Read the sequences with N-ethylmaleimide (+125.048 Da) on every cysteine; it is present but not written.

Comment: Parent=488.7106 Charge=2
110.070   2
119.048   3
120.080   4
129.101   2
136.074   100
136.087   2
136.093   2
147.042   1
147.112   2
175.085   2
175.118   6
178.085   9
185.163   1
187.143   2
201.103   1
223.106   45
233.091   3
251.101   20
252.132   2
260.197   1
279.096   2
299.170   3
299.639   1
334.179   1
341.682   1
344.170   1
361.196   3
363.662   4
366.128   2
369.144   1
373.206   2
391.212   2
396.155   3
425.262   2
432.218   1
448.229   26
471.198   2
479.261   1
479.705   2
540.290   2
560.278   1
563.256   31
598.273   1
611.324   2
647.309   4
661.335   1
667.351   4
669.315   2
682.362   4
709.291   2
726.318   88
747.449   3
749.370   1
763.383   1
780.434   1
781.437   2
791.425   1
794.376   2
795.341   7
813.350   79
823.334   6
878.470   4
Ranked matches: {"YSYDSWR": "99%"}
Formula: C45H57N11O14; Precursor error: -2.0 ppm; Matched intensity: 81%; Cleavages seen: 6 of 6; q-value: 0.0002
Peaks accounted for:
136.074	Imm-Y
175.118	y1
223.106	a2
233.091	b2-H2O
251.101	b2
279.096	int. YD
344.170	y2-NH3
361.196	y2
363.662	y5 2+
366.128	int. SYD
396.155	b3-H2O
448.229	y3
479.705	parent-H2O 2+
563.256	y4
709.291	y5-NH3
726.318	y5
795.341	y6-H2O
813.350	y6
Probably mixed in: GRLPDGALAADHLR, 3+, precursor 487.93. Ions: y3 425.262, y4 540.290, y5 611.324, b7 667.351, y6 682.362, b8 780.434

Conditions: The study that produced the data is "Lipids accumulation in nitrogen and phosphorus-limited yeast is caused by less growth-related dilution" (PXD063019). Species listed for the study: Yarrowia lipolytica and Rhodotorula toruloides. The protein sample was treated with trypsin for digestion. Ions fragmented via HCD.